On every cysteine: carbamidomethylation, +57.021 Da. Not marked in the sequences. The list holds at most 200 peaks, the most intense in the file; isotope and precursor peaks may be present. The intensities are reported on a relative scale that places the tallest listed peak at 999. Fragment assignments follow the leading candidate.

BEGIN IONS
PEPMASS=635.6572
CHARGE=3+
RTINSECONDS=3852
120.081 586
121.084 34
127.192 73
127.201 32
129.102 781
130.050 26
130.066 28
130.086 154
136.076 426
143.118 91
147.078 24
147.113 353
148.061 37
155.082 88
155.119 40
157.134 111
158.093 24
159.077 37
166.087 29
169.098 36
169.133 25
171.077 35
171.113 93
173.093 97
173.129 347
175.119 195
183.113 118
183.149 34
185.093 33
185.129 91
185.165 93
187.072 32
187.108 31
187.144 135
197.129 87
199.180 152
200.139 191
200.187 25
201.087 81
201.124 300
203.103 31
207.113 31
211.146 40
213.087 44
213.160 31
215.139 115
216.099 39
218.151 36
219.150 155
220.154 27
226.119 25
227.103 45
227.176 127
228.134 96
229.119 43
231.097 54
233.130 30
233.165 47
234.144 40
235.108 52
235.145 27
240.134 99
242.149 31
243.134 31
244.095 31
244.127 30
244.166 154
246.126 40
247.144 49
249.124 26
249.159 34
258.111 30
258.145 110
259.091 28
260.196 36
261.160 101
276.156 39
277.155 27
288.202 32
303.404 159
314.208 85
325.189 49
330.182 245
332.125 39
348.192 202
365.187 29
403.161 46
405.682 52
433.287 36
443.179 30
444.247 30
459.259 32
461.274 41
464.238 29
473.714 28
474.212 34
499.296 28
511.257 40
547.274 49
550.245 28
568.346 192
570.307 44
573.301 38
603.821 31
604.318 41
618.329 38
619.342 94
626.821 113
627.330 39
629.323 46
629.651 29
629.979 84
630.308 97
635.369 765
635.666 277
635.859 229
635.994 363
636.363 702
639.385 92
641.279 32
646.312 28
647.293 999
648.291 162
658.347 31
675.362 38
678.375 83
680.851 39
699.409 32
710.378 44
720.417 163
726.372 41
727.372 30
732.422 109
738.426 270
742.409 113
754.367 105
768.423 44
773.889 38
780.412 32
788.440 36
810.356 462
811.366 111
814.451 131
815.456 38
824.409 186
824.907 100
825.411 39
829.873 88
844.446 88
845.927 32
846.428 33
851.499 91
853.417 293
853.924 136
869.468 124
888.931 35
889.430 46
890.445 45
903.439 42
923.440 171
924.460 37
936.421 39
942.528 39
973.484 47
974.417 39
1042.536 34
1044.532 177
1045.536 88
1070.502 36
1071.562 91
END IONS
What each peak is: 147.11 y1, 276.16 y2, 547.27 y5, 675.36 y6, 680.85 y12^2+, 773.89 y14^2+, 824.41 y15^2+, 888.93 y16^2+, 258.15 b2, 129.10 y1-H2O, 130.09 y1-NH3, 130.07 y2-NH3^2+, 658.35 y6-NH3, 240.13 b2-H2O, 550.25 b10-H2O^2+, 629.98 p-NH3^3+, 630.31 p-NH3^3+ iso1, 824.91 y15^2+ iso1, 825.41 y15^2+ iso2, 889.43 y16^2+ iso1
Top candidate: KETDASLEDQLKEAAEK
Certainty: 90%
Formula: C79H133N21O33; Precursor error: +6.5 ppm; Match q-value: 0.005; Measured neutral mass: 1903.950 Da; Order taken from the database: D4-A5, S6-L11, E13-A15

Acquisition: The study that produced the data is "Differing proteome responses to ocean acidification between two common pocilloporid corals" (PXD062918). Sample origin: Stylophora pistillata. The sample: material: whole body tissue; treatment: seawater pCO2 ~480 ppm (control); time: 62 days; medium: seawater at 28 C; method: Q Exactive HF, label-free. Digestion was done with trypsin. The spectra were recorded with HCD fragmentation.